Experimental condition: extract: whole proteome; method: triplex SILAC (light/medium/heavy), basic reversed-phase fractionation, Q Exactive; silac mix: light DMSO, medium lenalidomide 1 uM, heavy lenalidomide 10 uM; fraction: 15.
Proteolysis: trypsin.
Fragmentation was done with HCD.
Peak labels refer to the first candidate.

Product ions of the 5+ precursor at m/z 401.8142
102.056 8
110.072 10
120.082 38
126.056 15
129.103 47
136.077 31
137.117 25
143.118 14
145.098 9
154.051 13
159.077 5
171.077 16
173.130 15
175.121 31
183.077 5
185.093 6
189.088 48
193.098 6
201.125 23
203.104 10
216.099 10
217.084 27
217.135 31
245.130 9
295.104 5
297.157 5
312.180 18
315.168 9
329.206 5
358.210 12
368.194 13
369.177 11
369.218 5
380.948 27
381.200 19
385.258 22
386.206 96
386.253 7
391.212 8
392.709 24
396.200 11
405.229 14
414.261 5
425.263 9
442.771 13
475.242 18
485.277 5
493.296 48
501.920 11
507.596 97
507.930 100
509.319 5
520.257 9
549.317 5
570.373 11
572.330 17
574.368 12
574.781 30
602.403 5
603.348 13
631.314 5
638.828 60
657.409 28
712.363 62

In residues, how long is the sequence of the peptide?
Residues: 17.

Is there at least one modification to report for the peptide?
None.

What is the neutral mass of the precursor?
Neutral mass = 5 × (m/z − 1.00728) = 2004.035 Da.

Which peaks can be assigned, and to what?
mz,ion
175.121,y1 +R
405.229,y3 +MV
520.257,y4 +D
396.200,y6^2+ +RD
574.781,y9^2+ +NKD
638.828,y10^2+ +K
712.363,y11^2+ +F
475.242,y11^3+
507.596,y12^3+ +P
315.168,b3 +KGE
386.206,b4 +A
485.277,b5 +V
297.157,b3-H2O
368.194,b4-H2O
369.177,b4-NH3
185.093,b4-NH3^2+
358.210,a4
102.056,E immonium
120.082,F immonium
507.930,y12^3+ isotope

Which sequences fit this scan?
KGEAVPFKNKDRDDMVR [99%]